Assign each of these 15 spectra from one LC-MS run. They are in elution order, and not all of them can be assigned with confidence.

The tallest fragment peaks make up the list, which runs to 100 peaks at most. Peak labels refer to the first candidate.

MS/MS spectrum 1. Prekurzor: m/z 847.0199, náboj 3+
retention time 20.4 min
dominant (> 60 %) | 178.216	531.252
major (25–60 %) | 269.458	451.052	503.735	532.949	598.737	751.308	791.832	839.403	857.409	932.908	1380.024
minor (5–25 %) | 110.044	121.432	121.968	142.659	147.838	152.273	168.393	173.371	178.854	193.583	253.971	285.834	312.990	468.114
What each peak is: no assignments
Plausible peptides: not identified

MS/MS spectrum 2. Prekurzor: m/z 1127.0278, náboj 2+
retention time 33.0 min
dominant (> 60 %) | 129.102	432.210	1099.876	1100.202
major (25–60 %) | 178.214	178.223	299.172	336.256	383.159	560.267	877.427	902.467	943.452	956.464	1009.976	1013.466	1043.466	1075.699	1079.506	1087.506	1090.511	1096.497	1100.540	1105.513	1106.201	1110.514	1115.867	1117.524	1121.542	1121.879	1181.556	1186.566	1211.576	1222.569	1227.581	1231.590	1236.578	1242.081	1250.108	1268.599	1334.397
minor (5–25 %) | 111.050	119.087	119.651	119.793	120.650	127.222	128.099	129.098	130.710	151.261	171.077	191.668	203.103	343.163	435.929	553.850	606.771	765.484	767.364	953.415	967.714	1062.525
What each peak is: no assignments
Plausible peptides: none found

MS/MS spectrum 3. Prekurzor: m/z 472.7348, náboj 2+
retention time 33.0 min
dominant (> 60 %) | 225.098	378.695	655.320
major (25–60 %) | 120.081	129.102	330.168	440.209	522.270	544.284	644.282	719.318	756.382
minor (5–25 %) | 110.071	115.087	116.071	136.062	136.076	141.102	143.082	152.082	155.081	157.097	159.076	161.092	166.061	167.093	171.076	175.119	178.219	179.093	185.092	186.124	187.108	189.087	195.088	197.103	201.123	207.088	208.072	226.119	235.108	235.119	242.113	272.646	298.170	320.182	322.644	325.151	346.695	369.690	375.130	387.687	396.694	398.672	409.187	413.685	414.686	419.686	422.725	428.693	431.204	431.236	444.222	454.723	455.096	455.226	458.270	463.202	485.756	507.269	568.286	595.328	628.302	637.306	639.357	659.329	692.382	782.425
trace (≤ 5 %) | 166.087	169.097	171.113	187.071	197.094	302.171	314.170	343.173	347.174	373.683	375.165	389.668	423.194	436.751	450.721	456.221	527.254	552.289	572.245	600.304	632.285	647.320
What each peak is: y(6)++ 378.695, y(5)++ 330.168, y(6) 756.382, y(4) 522.270, b(6)++ 346.695, b(6) 692.382, y(5) 659.329, immonium H 110.071, b(2)-H2O 171.076, b(2) 189.087, a(2) 161.092, y(6)-H2O++ 369.690, y(3) 409.187, y(5)-CH4SO++ 298.170, y(5)-CH4SO 595.328, y(4)-CH4SO 458.270, b(4) 423.194
Plausible peptides:
#1 STPHIRSM[Oxidation] (90%)
Modifications: oxidation on M8
Explained intensity: 27%
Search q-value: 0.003
Protein match: Stabilin-2 (STAB2, Q8WWQ8)

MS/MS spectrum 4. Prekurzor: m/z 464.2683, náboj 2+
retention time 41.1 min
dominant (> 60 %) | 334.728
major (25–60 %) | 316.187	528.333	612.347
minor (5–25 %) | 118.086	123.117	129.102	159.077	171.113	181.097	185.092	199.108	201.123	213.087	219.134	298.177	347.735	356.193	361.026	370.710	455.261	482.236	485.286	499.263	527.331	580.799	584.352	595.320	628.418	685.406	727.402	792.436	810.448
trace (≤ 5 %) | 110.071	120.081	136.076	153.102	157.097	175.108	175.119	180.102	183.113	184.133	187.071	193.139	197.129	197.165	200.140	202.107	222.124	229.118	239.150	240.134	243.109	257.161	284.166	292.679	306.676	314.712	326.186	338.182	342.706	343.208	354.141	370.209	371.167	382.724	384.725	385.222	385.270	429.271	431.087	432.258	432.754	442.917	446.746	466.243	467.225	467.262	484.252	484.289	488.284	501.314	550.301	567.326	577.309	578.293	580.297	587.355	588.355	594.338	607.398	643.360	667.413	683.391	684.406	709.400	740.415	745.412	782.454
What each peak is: b(5) 612.347, y(3) 316.187, b(5)-NH3 595.320, b(4) 499.263, y(3)-H2O 298.177, b(7) 810.448, y(1) 118.086, b(4)-NH3 482.236, precursor-H2O++ 455.261, a(5) 584.352, y(2) 219.134, int QNL 356.193, b(7)-H2O 792.436, y(2)-H2O 201.123, b(5)-H2O 594.338, b(3) 385.222, int QQNL 484.252, b(2)-NH3 240.134, b(2) 257.161, b(2)-H2O 239.150, b(5)++ 306.676, a(7) 782.454, y(4) 429.271, int QQN 371.167, b(6) 709.400
Plausible peptides:
#1 KQQNLPTV (98%)
Modifications: none
Explained intensity: 33%
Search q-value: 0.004
Protein match: Phosphoinositide 3-kinase adapter protein 1 (PIK3AP1, Q6ZUJ8)

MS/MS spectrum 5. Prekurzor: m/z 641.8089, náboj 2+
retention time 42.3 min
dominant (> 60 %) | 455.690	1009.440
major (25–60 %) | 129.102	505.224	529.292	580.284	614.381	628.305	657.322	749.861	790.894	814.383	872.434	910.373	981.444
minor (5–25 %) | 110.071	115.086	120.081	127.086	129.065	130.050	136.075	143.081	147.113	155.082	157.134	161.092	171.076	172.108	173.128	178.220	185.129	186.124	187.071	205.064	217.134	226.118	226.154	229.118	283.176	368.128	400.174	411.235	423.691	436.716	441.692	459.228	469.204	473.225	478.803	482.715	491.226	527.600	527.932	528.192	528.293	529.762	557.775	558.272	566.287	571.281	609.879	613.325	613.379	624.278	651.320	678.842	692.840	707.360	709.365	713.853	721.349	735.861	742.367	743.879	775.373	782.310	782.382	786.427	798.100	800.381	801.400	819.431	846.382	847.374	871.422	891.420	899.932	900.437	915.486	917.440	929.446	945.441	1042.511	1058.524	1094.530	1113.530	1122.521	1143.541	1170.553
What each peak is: b(8) 1009.440, b(7)++ 455.690, b(7) 910.373, b(8)++ 505.224, a(8) 981.444, y(2) 161.092, b(9) 1122.521, b(8)-CH4SO 945.441, a(9) 1094.530, immonium Y 136.075, b(9)-CH4SO 1058.524, b(2) 205.064, y(2)-H2O 143.081, y(8) 915.486, b(6) 782.310, b(3) 368.128
Plausible peptides:
#1 M[Oxidation]GYEREQVIAA (85%)
#2 anything else (15%)
Modifications: oxidation on M1
Explained intensity: 26%
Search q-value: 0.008
Protein match: UV excision repair protein RAD23 homolog B (RAD23B, P54727)

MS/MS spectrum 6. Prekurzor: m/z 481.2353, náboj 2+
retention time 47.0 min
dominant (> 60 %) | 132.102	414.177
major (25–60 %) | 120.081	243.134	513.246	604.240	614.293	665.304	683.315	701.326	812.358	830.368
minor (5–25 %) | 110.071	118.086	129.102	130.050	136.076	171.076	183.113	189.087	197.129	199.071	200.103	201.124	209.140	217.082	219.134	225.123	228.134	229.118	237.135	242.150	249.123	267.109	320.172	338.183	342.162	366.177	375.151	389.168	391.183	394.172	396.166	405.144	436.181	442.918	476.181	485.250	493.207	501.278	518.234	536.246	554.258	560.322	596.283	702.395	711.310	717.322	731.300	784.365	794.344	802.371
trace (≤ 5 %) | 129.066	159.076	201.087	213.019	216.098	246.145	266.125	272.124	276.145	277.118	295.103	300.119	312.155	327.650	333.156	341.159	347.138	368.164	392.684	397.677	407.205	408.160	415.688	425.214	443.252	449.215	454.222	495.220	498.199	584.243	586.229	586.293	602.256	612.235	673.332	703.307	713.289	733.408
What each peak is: y(1) 132.102, b(3) 414.177, b(4) 513.246, b(7)-H2O 812.358, b(6)-H2O 683.315, b(7) 830.368, b(5) 614.293, y(2)-H2O 243.134, b(6) 701.326, immonium F 120.081, b(5)-H2O 596.283, int HV 237.135, immonium H 110.071, a(4) 485.250, int SE 217.082, a(7) 802.371, int TS 189.087, int SE-H2O 199.071, b(3)-H2O 396.166, int EH 267.109, int HVT 338.183, int HV-CO 209.140, a(2) 249.123, int EHV 366.177, int TS-H2O 171.076, int VT-H2O 183.113, int VT 201.124, int HVT-H2O 320.172, b(6)-H2O++ 342.162, b(2) 277.118, int HVTS 425.214, a(6) 673.332, b(7)++ 415.688
Plausible peptides:
#1 FEHVTSEI (90%)
Modifications: none
Explained intensity: 61%
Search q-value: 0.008
Protein match: 26S proteasome non-ATPase regulatory subunit 7 (PSMD7, P51665)

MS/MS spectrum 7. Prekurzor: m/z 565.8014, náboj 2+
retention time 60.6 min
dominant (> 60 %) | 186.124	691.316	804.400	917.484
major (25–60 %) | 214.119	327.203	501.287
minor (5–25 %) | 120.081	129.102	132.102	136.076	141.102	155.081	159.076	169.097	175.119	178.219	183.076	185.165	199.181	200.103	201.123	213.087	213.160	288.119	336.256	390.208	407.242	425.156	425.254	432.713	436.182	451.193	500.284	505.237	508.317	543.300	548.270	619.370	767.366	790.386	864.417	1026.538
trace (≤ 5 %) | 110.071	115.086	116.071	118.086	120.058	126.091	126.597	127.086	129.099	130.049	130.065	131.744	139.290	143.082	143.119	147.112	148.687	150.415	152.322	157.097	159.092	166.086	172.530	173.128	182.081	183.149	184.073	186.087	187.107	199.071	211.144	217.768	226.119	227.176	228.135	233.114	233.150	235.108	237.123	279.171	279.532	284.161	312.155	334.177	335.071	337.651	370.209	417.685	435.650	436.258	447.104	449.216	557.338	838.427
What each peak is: y(7) 917.484, y(6) 804.400, a(2) 186.124, y(5) 691.316, b(2) 214.119, b(3) 327.203, y(3) 390.208, y(4) 505.237, y(1) 175.119, int VI-CO 185.165, int VI 213.160, int II-CO 199.181, int II 227.176, immonium W 159.092, y(5)-NH3++ 337.651
Plausible peptides:
#1 NVIIWDTNR (95%)
Modifications: none
Explained intensity: 50%
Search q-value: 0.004
Protein match: DDB1- and CUL4-associated factor 10 (DCAF10, Q5QP82)

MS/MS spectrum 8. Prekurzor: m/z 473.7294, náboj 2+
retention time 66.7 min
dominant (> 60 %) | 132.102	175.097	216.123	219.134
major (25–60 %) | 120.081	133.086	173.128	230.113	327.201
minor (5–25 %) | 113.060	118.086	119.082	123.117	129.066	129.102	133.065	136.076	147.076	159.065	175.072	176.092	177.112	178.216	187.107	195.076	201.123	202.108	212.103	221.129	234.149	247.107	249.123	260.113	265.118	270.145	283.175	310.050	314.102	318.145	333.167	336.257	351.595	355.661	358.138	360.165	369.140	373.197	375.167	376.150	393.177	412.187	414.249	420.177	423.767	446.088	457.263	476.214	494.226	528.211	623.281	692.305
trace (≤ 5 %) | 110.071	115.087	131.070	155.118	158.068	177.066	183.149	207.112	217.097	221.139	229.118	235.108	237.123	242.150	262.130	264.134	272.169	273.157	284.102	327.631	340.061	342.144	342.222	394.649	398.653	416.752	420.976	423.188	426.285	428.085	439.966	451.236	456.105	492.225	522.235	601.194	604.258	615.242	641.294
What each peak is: y(1) 132.102, y(2) 219.134, b(2) 230.113, immonium F 120.081, b(4) 494.226, y(2)-H2O 201.123, immonium Y 136.076, b(3) 393.177, b(4)-H2O 476.214, b(3)-H2O 375.167, b(5)-H2O 623.281, b(2)-H2O 212.103, b(3)-NH3 376.150, int YTF 412.187, b(5) 641.294, int TFSS 423.188
Plausible peptides:
#1 TQYTFSSI (95%)
Modifications: none
Explained intensity: 31%
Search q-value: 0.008
Protein match: FACT complex subunit SSRP1 (SSRP1, Q08945)

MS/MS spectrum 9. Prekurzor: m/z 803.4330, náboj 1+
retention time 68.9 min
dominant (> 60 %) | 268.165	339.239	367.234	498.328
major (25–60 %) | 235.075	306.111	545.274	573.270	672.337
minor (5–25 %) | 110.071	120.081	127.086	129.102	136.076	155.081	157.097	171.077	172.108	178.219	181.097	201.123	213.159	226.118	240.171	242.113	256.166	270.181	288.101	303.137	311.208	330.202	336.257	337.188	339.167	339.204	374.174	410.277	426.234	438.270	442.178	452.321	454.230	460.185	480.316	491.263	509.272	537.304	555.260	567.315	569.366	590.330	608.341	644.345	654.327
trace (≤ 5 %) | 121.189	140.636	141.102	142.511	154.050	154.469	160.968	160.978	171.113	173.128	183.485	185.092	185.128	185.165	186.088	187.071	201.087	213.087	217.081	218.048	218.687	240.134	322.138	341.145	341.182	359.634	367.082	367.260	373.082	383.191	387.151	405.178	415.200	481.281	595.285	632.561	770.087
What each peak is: y(5) 498.328, int PGLV 367.234, int PGL 268.165, b(2) 235.075, b(3) 306.111, a(6) 545.274, b(7) 672.337, b(6) 573.270, y(6) 569.366, b(6)-H2O 555.260, int APGL 339.204, a(7) 644.345, b(6)-CH4SO 509.272, int APG 226.118, b(7)-CH4SO 608.341, b(5) 460.185, b(3)-CH4SO 242.113, int GLV 270.181, b(7)-H2O 654.327, b(5)-H2O 442.178, b(2)-CH4SO 171.077, b(4)-CH4SO 339.167, y(2)-H2O 213.159
Plausible peptides:
#1 SM[Oxidation]APGLVI (95%)
Modifications: oxidation on M2
Explained intensity: 54%
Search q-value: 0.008
Protein match: Erlin-2 (ERLIN2, O94905)

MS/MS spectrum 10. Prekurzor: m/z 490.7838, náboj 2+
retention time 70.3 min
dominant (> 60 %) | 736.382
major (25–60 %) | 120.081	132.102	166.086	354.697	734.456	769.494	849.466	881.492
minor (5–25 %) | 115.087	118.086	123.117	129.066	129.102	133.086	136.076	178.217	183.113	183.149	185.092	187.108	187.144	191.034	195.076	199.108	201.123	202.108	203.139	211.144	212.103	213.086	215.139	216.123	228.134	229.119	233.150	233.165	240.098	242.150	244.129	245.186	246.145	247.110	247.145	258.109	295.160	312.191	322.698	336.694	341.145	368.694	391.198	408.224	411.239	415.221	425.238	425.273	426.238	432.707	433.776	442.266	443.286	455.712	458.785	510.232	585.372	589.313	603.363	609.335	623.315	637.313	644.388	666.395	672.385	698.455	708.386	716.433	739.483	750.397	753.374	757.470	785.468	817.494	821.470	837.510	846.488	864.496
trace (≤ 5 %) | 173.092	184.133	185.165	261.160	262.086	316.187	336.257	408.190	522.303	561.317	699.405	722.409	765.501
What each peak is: b(6) 736.382, y(1) 132.102, y(6) 734.456, b(7) 849.466, immonium F 120.081, y(7) 881.492, b(5) 589.313, a(7) 821.470, b(6)-CH4SO 672.385, b(7)-CH4SO 785.468, b(6)++ 368.694, y(2) 245.186, y(7)-CH4SO 817.494, a(6) 708.386, precursor-CH4SO++ 458.785, b(2)-CH4SO 183.113, b(5)++ 295.160, b(7)++ 425.238, b(2) 247.110, a(5) 561.317
Plausible peptides:
#1 VM[Oxidation]SRVFLI (80%)
#2 anything else (20%)
Probably co-isolated: DPALRLPTV (2+, m/z 491.29): y(1) 118.086, b(2) 213.086, y(3) 316.187, y(5) 585.372, b(6) 666.395, y(6) 698.455, y(7) 769.494, b(8) 864.496

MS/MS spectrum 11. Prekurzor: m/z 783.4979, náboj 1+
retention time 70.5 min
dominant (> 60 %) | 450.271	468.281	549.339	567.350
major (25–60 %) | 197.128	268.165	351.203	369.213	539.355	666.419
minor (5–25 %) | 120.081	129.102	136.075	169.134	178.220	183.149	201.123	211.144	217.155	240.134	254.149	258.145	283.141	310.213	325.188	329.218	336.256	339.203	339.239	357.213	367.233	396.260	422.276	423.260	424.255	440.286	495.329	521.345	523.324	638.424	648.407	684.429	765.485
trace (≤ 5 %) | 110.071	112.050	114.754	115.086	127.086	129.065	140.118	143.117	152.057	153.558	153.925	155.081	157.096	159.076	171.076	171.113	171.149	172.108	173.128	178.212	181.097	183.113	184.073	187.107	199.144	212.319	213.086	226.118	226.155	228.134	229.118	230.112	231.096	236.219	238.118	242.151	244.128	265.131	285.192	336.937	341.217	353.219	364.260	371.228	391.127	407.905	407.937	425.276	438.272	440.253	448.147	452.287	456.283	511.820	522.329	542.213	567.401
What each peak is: b(6) 567.350, b(5)-H2O 450.271, b(5) 468.281, b(6)-H2O 549.339, a(6) 539.355, b(7) 666.419, int PLGT 369.213, b(2) 197.128, int PLG 268.165, a(5) 440.286, y(7) 684.429, int GTV-H2O 240.134, b(4) 367.233, int GTVV 357.213, b(7)-H2O 648.407, a(7) 638.424, a(2) 169.134, int PL 211.144, b(3) 310.213, int PL-CO 183.149, y(2) 217.155, int GTV 258.145, a(4) 339.239, int TV 201.123, precursor-H2O 765.485, int GT 159.076, int LG 171.113, y(2)-H2O 199.144, y(5)-H2O 456.283, int LGTV 371.228, int TV-H2O 183.113, int TV-CO 173.128, int LG-CO 143.117
Plausible peptides:
#1 VPLGTVVV (90%)
Modifications: none
Explained intensity: 68%
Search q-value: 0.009
Protein match: Diacylglycerol kinase zeta (DGKZ, Q13574)

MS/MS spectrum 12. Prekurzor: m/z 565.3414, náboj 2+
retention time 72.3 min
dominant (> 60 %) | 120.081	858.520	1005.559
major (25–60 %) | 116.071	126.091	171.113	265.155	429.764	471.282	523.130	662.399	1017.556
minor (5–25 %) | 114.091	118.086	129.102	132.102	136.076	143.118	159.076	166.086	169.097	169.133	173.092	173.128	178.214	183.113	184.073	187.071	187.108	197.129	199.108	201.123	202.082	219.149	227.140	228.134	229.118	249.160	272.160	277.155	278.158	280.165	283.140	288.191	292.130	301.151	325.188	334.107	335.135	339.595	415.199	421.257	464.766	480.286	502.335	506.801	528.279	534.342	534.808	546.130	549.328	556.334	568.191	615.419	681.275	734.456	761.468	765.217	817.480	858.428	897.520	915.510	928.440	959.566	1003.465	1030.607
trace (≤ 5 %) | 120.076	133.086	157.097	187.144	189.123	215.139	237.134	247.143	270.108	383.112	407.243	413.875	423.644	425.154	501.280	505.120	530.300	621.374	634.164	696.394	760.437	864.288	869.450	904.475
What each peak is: y(7) 858.520, immonium F 120.081, y(7)++ 429.764, y(5) 662.399, y(2) 265.155, b(2) 171.113, y(8)-H2O++ 471.282, y(6) 761.468, y(8)++ 480.286, y(8) 959.566, a(2) 143.118, b(3) 272.160, y(4) 534.342, y(9)-H2O++ 506.801, y(9) 1030.607, precursor-H2O++ 556.334, int PVQ 325.188, y(1) 166.086, y(3) 421.257, y(2)-H2O 247.143
Plausible peptides:
#1 VATPVQLRVF (99%)
Modifications: none
Explained intensity: 39%
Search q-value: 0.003

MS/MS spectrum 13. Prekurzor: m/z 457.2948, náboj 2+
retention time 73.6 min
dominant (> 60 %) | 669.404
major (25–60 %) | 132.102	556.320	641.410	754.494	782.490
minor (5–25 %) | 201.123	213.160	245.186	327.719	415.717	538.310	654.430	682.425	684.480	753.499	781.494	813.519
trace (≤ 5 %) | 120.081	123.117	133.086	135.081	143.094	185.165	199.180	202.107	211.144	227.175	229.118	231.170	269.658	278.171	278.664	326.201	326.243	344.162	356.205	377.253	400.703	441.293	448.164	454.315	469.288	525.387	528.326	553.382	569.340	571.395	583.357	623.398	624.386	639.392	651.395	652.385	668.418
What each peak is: b(6) 669.404, b(7) 782.490, a(6) 641.410, a(7) 754.494, y(1) 132.102, b(5) 556.320, y(2) 245.186, b(5)-H2O 538.310, int IS 201.123, b(4) 469.288, b(5)-H2O++ 269.658, y(2)-H2O 227.175, b(6)-H2O 651.395, b(5)++ 278.664, a(4) 441.293, b(3) 356.205, a(5) 528.326, b(6)-H2O++ 326.201
Plausible peptides:
#1 RQAISLLI (80%)
#2 AQRLSLLL (10%)
Another sequence also explains some of the peaks.

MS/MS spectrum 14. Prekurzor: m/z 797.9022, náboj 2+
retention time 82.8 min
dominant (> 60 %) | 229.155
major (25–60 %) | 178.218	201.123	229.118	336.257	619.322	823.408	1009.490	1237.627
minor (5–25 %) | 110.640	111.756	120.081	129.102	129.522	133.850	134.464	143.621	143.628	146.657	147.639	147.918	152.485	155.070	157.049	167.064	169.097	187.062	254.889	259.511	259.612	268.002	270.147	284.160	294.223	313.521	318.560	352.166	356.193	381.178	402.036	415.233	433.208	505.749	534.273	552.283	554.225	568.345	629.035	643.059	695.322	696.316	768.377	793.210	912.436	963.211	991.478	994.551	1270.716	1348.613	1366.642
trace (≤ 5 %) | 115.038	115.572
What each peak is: no assignments
Plausible peptides: none found

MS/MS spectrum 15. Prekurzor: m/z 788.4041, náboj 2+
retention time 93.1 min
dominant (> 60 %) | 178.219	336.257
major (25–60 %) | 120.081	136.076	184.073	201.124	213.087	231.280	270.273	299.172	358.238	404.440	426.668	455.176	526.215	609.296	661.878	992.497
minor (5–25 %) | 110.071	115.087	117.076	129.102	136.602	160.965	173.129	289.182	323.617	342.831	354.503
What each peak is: no assignments
Plausible peptides: not identified

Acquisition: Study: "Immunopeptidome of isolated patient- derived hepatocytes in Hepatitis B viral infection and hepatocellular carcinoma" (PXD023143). Source organism: Homo sapiens. Conditions of this sample: extract: HLA-I bound peptides (immunoprecipitation). Digestion: none; peptides measured without protease treatment. Acquisition: HCD on Orbitrap Fusion Lumos.